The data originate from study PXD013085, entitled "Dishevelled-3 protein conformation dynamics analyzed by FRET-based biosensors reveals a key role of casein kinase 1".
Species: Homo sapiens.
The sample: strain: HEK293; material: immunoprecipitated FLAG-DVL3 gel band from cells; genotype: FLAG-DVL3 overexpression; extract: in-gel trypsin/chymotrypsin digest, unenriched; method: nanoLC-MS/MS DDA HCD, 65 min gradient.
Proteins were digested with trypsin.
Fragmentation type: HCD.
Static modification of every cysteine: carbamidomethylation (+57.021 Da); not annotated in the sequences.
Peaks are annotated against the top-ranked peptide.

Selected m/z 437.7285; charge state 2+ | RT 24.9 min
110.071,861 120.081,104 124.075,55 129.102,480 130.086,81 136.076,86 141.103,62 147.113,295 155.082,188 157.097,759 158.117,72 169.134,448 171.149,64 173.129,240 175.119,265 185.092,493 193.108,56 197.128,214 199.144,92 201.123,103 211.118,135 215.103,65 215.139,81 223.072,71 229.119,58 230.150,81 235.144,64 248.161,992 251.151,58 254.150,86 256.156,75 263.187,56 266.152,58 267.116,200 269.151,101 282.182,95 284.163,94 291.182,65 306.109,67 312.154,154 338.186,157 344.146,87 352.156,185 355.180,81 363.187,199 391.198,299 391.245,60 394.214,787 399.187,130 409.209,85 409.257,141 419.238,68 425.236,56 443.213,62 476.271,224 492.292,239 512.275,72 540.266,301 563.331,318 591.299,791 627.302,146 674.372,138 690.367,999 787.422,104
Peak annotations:
147.113,y(1) +K
248.161,y(2) +T
363.187,y(3) +D
476.271,y(4) +I
591.299,y(5) +D
690.367,y(6) +V
787.422,y(7) +P
394.214,y(7) 2+
185.092,b(2) +SP
284.163,b(3) +V
399.187,b(4) +D
512.275,b(5) +I
627.302,b(6) +D
129.102,y(1)-H2O
130.086,y(1)-NH3
230.150,y(2)-H2O
266.152,b(3)-H2O
157.097,a(2)
169.134,internal-PV-CO
197.128,internal-PV
201.123,internal-DI-CO
215.103,internal-VD
229.119,internal-DI
312.154,internal-PVD
344.146,internal-DID
443.213,internal-VDID
540.266,internal-PVDID
Candidate sequences: {"SPVDIDTK": 0.99}
PTMs: none; Monoisotopic mass: 873.4444 Da; Cleavages seen: 7 of 7; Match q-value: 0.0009; Protein match: Carbonic anhydrase 2 (CA2, P00921); Residues: 29-36; Precursor neutral mass: 873.442 Da; Order taken from the database: none